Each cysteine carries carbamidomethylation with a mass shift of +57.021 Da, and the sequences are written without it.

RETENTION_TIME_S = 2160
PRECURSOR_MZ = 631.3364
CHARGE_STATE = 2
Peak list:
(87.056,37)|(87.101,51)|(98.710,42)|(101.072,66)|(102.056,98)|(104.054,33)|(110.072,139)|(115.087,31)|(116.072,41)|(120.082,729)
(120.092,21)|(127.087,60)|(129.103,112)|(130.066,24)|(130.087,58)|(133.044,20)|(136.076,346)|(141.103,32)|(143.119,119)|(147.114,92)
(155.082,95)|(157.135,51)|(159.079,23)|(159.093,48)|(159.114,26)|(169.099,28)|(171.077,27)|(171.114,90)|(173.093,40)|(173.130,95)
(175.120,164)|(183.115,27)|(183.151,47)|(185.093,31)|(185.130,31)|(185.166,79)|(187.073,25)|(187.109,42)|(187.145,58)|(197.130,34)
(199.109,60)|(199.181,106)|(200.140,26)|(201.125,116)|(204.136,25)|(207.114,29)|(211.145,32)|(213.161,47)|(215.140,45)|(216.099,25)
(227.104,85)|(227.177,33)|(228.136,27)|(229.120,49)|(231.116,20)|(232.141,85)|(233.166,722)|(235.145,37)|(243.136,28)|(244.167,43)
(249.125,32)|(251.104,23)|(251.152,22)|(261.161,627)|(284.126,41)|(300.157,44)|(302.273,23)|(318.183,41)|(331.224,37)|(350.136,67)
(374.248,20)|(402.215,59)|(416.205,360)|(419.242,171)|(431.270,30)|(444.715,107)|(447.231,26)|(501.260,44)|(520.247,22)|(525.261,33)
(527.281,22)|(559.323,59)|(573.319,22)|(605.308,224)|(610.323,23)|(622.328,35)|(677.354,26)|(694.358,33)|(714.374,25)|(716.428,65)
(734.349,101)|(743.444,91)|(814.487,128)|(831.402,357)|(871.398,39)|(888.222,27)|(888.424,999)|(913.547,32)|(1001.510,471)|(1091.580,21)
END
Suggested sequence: FLIGPEGEPFR
Confidence in the match: 0.99
Other candidates: nothing close
Precursor error: +6.3 ppm
Share of listed intensity explained: 64%
Protein: Glutathione peroxidase (GPX2, A0A5F5Q1R1)
Residues: 164-174
Observed mass: 1260.658 Da
Order taken from the database: F1-L2, G7-E8, P9-F10
Annotated peaks:
ion	m/z
Imm-E	102.056
Imm-F	120.082
internal-GP-CO	127.087
internal-IG-CO	143.119
internal-GP	155.082
internal-EG-CO	159.079
internal-IG	171.114
y1+	175.120
internal-EG	187.073
internal-PE-CO	199.109
internal-LI-CO	199.181
internal-PE	227.104
internal-LI	227.177
a2+	233.166
b2+	261.161
internal-GPE	284.126
b3+	374.248
y3-NH3+	402.215
y7++	416.205
y3+	419.242
b4+	431.270
y8++	444.715
y9++	501.260
y5+	605.308
prec-H2O++	622.328
y6+	734.349
y7+	831.402
y8-NH3+	871.398
y8+	888.424
y9+	1001.510

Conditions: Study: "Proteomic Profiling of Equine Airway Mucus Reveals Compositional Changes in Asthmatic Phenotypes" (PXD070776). Source organism: Equus caballus. For digestion, trypsin was used. Run on Q Exactive HF, fragmented with HCD.